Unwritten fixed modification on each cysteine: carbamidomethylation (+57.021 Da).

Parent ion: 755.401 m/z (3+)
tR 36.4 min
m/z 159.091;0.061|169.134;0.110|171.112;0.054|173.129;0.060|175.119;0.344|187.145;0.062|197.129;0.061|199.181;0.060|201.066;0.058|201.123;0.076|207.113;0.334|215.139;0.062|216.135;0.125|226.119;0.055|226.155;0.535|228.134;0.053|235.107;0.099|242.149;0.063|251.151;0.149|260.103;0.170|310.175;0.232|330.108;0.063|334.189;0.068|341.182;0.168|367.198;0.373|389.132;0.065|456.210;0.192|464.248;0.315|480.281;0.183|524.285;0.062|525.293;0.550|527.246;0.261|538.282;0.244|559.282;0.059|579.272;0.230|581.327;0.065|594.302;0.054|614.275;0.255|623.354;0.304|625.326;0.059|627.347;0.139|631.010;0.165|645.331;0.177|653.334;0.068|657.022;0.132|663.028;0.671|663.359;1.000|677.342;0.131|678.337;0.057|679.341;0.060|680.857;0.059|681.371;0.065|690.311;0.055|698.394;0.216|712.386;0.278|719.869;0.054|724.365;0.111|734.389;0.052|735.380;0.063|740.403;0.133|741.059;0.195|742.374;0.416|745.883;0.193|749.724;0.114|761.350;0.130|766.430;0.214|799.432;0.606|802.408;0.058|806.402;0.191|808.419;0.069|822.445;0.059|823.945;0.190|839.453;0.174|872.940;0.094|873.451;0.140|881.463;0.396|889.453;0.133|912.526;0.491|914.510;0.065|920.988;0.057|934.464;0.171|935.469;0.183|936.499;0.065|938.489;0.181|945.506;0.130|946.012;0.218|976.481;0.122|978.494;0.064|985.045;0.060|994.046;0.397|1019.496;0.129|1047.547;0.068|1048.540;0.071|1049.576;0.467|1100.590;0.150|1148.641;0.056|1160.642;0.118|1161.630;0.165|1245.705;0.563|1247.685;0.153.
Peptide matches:
1. (+43.01)-SFPKDDASKPVHLTAFLGYK (prob. 80%)
2. SFPK(+43.01)DDASKPVHLTAFLGYK (prob. 5%)
From protein: Large ribosomal subunit protein uL3 (Rpl3, P27659)
Taxon: Mus musculus
Measured neutral mass: 2263.181 Da
Marked peaks, assuming the first: y2 = 310.175, y3 = 367.198, y4 = 480.281, y5 = 627.347, y6 = 698.394, y7 = 799.432, y8 = 912.526, y9 = 1049.576, y9^2 = 525.293, y10 = 1148.641, y11 = 1245.705, y11^2 = 623.354, y14^2 = 766.430, y15^2 = 823.945, y16^2 = 881.463, y17^2 = 945.506, y18^2 = 994.046, y18^3 = 663.028, b9 = 1019.496, y6-NH3 = 681.371, y6-NH3^2 = 341.182, y16-NH3^2 = 872.940, y17-H2O^2 = 936.499, y18-H2O^2 = 985.045, b2-H2O = 260.103, b13-H2O^2 = 724.365, precursor-NH3^3 = 749.724, internal PVH = 334.189, internal DDAS = 389.132, internal PKDD = 456.210, internal PKDDA = 527.246, internal PKDDAS = 614.275, y18^3 M+1 = 663.359, y17^2 M+1 = 946.012

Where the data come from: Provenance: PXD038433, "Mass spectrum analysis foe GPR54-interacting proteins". The sample derives from Mus musculus. Sample conditions: strain: RAW264.7; material: macrophage cell line whole-cell lysate; time: 20 minutes; extract: anti-Gpr54 immunoprecipitation, on-bead tryptic digest. Proteolytic enzyme: trypsin. The instrument was Q Exactive, and the fragmentation method was HCD.